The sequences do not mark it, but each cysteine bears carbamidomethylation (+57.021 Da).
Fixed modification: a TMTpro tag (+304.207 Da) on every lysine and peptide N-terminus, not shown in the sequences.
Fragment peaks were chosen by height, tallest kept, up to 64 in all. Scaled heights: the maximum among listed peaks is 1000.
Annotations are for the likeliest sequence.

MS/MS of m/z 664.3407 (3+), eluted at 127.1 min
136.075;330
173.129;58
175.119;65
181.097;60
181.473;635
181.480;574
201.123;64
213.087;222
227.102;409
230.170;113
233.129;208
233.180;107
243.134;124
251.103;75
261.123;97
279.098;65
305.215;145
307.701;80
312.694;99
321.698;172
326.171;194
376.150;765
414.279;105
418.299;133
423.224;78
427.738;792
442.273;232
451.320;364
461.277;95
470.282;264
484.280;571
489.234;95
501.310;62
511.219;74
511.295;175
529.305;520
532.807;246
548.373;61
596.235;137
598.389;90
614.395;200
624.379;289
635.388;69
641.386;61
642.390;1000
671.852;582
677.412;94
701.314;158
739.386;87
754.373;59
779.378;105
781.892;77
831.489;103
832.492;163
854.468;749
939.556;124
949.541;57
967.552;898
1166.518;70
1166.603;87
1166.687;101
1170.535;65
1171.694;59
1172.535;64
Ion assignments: 136.075 [immonium Y]; 173.129 [internal-SL-CO]; 201.123 [internal-SL]; 213.087 [internal-PD]; 227.102 [y2-H2O+]; 233.129 [internal-PY-CO]; 243.134 [internal-LE]; 251.103 [internal-YD-CO]; 261.123 [internal-PY]; 279.098 [internal-YD]; 305.215 [intact tag]; 312.694 [b3-H2O++]; 321.698 [b3++]; 326.171 [internal-LPD]; 376.150 [internal-PYD]; 414.279 [a1+]; 423.224 [internal-PDLP]; 427.738 [b5++]; 442.273 [b1+]; 484.280 [b6++]; 489.234 [internal-DLPY]; 501.310 [a2+]; 511.295 [b2-H2O+]; 529.305 [b2+]; 532.807 [b7++]; 596.235 [internal-PYDYG]; 614.395 [a3+]; 624.379 [b3-H2O+]; 642.390 [b3+]; 671.852 [b9++]; 701.314 [internal-PDLPYD]; 781.892 [b11++]; 854.468 [b5+]; 939.556 [a6+]; 949.541 [b6-H2O+]; 967.552 [b6+]
Interpretation: HSLPDLPYDYGALEP, very high
Molecular formula: C86[13C]7H136N18[15N]2O28
Theoretical neutral mass: 1990.0008 Da
Explained intensity: 72%
Cleavages seen: 8 of 14
Neutral mass: 1990.000 Da
Residues whose order the peaks leave open: P4-D5, Y8-D9, Y10-G11, A12-P15

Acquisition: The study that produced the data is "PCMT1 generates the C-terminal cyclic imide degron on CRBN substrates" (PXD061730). Organisms in this study: Homo sapiens and Mus musculus. Sample details: run type: fraction series; material: hippocampus; tmt channels: wild type and Crbn knockout mice (4 each); fraction: 4. The digest was prepared with trypsin. Which instrument and fragmentation? Orbitrap Eclipse and HCD.